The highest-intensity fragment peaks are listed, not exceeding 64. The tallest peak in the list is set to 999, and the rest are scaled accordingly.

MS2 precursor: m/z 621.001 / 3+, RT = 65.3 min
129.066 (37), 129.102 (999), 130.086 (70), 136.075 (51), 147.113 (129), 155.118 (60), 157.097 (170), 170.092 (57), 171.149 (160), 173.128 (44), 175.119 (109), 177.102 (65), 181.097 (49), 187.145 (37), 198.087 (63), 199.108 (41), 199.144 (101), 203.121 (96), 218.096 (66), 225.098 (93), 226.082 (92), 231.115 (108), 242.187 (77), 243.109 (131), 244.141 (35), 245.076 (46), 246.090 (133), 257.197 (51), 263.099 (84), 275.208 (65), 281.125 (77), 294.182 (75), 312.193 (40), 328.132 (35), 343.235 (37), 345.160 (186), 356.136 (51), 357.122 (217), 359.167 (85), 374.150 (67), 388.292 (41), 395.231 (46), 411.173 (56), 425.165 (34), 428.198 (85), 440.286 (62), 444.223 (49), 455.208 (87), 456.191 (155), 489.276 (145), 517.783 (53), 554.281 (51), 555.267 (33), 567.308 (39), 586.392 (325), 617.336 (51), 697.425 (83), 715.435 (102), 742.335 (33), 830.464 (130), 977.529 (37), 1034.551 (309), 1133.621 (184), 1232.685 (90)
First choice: GVQNMVVVGFDEPTIKK
Posterior probability: 0.99
Close rivals: none close
Chemical formula: C83H137N21O25S
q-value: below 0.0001
Taxon: Priestia megaterium
Neutral mass: 1859.981 Da
Order taken from the database: G1-V2, Q3-V6, P13-T14
Interpreted peaks: 129.102: a2 | 586.392: y5 | 1034.551: y9 | 345.160: int(NMV) | 1133.621: y10 | 157.097: b2 | 171.149: int(VV-CO) | 246.090: int(NM) | 243.109: int(QN) | 830.464: y7 | 147.113: y1 | 231.115: int(MV) | 715.435: y6 | 199.144: int(VV) | 203.121: int(MV-CO) | 1232.685: y11 | 697.425: y6-H2O | 242.187: int(IK) | 294.182: int(PTI-H2O) | 130.086: y1-NH3 | 374.150: int(QNM) | 218.096: int(NM-CO) | 275.208: y2 | 440.286: int(PTIK) | 517.783: y9 2+ | 257.197: y2-H2O | 181.097: int(PT-H2O) | 245.076: int(DE) | 388.292: y3 | 199.108: int(PT) | 312.193: int(PTI) | 567.308: y10 2+ | 343.235: int(TIK) | 977.529: y8

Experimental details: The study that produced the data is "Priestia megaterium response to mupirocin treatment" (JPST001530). Source species: Priestia megaterium NBRC 15308 = ATCC 14581. Sample details: strain: NBRC 15308 (ATCC 14581). The digesting enzyme was trypsin. Instrument for these spectra: Q Exactive.